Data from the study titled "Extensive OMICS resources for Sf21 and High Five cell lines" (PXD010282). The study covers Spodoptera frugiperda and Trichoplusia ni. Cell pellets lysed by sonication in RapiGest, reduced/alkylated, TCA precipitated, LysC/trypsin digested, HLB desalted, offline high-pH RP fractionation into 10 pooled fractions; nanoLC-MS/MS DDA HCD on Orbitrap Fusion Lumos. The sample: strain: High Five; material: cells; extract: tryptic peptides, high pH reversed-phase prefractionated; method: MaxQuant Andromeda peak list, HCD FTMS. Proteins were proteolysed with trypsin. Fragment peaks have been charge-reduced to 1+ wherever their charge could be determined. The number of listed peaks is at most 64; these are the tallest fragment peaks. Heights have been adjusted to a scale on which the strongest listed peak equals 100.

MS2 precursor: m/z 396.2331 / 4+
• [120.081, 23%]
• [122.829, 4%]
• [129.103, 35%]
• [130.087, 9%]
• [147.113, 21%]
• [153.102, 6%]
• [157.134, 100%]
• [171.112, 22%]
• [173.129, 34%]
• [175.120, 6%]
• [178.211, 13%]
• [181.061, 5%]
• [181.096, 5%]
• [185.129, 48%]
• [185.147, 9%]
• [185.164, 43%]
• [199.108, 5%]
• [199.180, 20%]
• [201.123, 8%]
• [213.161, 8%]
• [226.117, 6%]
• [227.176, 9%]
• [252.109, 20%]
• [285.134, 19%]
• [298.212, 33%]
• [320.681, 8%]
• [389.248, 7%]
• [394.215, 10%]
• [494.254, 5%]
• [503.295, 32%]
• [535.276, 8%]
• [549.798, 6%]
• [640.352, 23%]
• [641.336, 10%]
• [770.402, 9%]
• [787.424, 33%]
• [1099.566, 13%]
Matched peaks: 120.081 [Imm-F] | 129.103 [y1-H2O] | 130.087 [y1-NH3] | 147.113 [y1] | 157.134 [a2] | 171.112 [internal PT-CO] | 173.129 [internal SI-CO] | 181.096 [internal PT-H2O] | 185.129 [b2] | 185.164 [internal IV-CO] | 199.108 [internal PT] | 199.180 [internal II-CO] | 201.123 [internal SI] | 213.161 [internal IV] | 227.176 [internal II] | 252.109 [internal HN] | 285.134 [internal FH] | 298.212 [b3] | 320.681 [y5(2+)] | 389.248 [y3] | 394.215 [y6(2+)] | 503.295 [y4] | 640.352 [y5] | 770.402 [y6-NH3] | 787.424 [y6]
Putative IDs:
1. AIIVPTSIFHNNKK | very high, 99%
Theoretical neutral mass: 1580.9039 Da; Intensity explained: 87%; Cleavages seen: 7 of 13; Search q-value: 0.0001; Protein: Protein arginine N-methyltransferase (LOC113492573, A0A7E5VC63); Protein positions: 213-226; Taxon: Trichoplusia ni; Neutral mass: 1580.903 Da